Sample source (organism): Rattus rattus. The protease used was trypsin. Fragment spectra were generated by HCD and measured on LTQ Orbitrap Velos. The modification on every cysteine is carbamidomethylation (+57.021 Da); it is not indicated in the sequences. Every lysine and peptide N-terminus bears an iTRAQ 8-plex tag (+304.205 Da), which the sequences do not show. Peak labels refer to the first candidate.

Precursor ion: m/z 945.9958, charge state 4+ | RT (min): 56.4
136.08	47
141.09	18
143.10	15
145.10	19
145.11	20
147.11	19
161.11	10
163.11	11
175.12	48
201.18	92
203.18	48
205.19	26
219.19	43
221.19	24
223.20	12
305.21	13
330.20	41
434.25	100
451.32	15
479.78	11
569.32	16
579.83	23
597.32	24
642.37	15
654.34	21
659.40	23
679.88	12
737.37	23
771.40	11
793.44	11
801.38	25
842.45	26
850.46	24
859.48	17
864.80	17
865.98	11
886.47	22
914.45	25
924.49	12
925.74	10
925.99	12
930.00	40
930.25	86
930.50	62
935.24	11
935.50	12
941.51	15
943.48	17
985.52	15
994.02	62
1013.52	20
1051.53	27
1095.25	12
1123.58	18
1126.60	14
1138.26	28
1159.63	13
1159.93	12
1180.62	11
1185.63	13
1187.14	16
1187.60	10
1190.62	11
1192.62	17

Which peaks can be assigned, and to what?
{"175.12": "y1 +R", "659.40": "y6", "330.20": "y6^2", "859.48": "y8 +AE", "479.78": "y9^2 +V", "579.83": "y11^2 +SL", "679.88": "y13^2 +AE", "793.44": "y15^2 +NI", "886.47": "y17^2 +GE", "943.48": "y18^2 +N", "994.02": "y19^2 +T", "1051.53": "y20^2 +D", "434.25": "b1 +E", "597.32": "b2 +Y", "654.34": "b3 +G", "801.38": "b4 +M[Oxidation]", "914.45": "b5 +I", "1190.62": "b7 +YL", "642.37": "y6-NH3", "771.40": "y7-NH3", "842.45": "y8-NH3", "737.37": "b4-CH4SO", "850.46": "b5-CH4SO", "1013.52": "b6-CH4SO", "1126.60": "b7-CH4SO", "569.32": "a2", "930.00": "precursor-CH4SO^4", "136.08": "Y immonium", "305.21": "tag ion", "930.25": "precursor-CH4SO^4 M+1", "930.50": "precursor-CH4SO^4 M+2"}

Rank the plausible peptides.
EYGM[Oxidation]IYLGKDTNGENIAESLVAEGLASRR
Assignment confidence: 99%
Also possible: -

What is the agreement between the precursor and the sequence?
Against the calculated m/z of 945.9976, the error is -1.9 ppm.